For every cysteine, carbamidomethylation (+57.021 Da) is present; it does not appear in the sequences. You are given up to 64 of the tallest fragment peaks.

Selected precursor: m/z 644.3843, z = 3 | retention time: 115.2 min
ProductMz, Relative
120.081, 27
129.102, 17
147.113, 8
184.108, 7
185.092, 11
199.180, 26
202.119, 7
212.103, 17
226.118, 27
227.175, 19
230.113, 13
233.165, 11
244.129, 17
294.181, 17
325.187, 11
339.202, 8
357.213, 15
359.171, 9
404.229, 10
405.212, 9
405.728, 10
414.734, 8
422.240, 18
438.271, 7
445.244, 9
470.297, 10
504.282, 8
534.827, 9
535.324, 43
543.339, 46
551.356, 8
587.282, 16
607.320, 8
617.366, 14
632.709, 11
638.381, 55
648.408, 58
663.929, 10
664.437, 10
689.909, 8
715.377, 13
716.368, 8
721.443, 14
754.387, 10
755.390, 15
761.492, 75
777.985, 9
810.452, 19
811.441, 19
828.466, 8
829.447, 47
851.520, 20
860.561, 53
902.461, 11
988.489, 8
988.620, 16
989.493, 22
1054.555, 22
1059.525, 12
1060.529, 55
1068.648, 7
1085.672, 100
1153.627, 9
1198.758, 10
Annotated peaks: {"y1": 147.11, "y2": 294.18, "y3": 422.24, "y4": 535.32, "y5": 648.41, "y6": 761.49, "y7": 860.56, "y8": 988.62, "y9": 1085.67, "y9²⁺": 543.34, "y10": 1198.76, "y11²⁺": 663.93, "y12²⁺": 721.44, "y13²⁺": 777.99, "y14²⁺": 851.52, "b2": 230.11, "y1-H2O": 129.10, "y3-H2O": 404.23, "y3-NH3": 405.21, "y9-NH3": 1068.65, "y9-NH3²⁺": 534.83, "b2-H2O": 212.10, "b3-H2O": 359.17, "b5-H2O": 587.28, "b6-H2O": 715.38, "b6-NH3": 716.37, "b7-H2O": 828.47, "b7-NH3": 829.45, "b7-H2O²⁺": 414.73, "b9-NH3": 1054.56, "b10-NH3": 1153.63, "b12-H2O²⁺": 689.91, "a2": 202.12, "parent-H2O³⁺": 638.38, "internal LL-CO": 199.18, "internal PQ": 226.12, "internal LL": 227.18, "internal DK": 244.13, "internal PQV": 325.19, "internal LPQ": 339.20, "internal IDK": 357.21, "internal LPQV": 438.27, "internal IDKL": 470.30, "internal FIDK": 504.28, "internal PQVLL": 551.36, "internal PQVLLI": 664.44, "Imm-F": 120.08}
Candidate: QTFIDKLPQVLLIQFK
Conf.: confident
PTMs: none
Elemental formula: C93H151N21O23
Calculated mass: 1930.1292 Da
Precursor error: +1.0 ppm
Protein's organism: Saccharomyces cerevisiae
Neutral mass: 1930.131 Da
Stretches of unproven order: Q1-T2

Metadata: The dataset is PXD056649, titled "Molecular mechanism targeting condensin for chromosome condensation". The material is from Saccharomyces cerevisiae. Sample conditions: material: recombinant full-length Sgo1 with condensin holo-complex; treatment: BS3 crosslinking; extract: gel band, GluC then trypsin digest. The protein sample was treated with trypsin for digestion. Instrument: Orbitrap Fusion Lumos.